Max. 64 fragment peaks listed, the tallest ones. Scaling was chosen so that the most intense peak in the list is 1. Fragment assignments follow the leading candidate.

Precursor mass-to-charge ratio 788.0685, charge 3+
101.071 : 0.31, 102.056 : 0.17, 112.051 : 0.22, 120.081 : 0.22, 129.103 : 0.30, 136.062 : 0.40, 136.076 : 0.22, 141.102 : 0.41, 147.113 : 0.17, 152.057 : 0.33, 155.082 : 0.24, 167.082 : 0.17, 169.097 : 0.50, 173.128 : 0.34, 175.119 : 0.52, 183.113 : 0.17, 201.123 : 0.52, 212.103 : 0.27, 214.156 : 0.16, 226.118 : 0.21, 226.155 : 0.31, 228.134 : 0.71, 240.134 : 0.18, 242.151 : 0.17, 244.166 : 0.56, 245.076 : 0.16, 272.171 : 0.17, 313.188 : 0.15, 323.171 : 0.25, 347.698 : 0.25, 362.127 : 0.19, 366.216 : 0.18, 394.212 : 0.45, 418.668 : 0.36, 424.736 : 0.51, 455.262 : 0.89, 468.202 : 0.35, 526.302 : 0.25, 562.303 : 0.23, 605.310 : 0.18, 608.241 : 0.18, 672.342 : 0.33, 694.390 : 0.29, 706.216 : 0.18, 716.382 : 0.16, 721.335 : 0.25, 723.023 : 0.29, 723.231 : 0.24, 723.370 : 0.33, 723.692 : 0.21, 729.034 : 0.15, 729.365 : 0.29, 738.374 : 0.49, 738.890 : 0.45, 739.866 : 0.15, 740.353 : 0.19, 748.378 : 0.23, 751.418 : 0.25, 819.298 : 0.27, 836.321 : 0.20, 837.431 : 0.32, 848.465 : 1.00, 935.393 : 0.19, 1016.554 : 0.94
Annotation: 147.11 y1 | 244.17 y2 | 455.26 y4 | 228.13 y4^2 | 526.30 y5 | 694.39 y7 | 347.70 y7^2 | 751.42 y8 | 848.47 y9 | 424.74 y9^2 | 1016.55 y11 | 935.39 b8 | 129.10 y1-H2O | 226.16 y2-H2O | 706.22 b6-NH3 | 819.30 b7-NH3 | 101.07 a1 | 226.12 internal APG | 240.13 internal APA | 313.19 internal QIA | 323.17 internal PAPG | 394.21 internal PGPAA
Candidates:
* QGS(ph)QNQLVVQIAPAPGPAAPNPK (prob. 0.90)
Elemental formula: C100H165N30O34P
Calculated mass: 2361.1842 Da
Error: -0.2 ppm
Explained intensity: 43%
Bond coverage: 9 of 22
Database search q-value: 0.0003
Protein: Chromodomain-helicase-DNA-binding protein 4 (crf7-1, Q7S7G9)
Residues: 1463-1485
Organism: Neurospora crassa
Observed mass: 2361.184 Da

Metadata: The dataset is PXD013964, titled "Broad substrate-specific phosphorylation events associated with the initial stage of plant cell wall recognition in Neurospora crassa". Sample species: Neurospora crassa. Sample details: strain: FGSC 2489; genotype: wild type; medium: Vogel's salts, pre-grown on 2% sucrose; treatment: D-glucose; dose: 2 mM; time: 2 minute; extract: IMAC phosphopeptide enrichment. Proteins were digested with trypsin. Spectra were acquired on Q Exactive.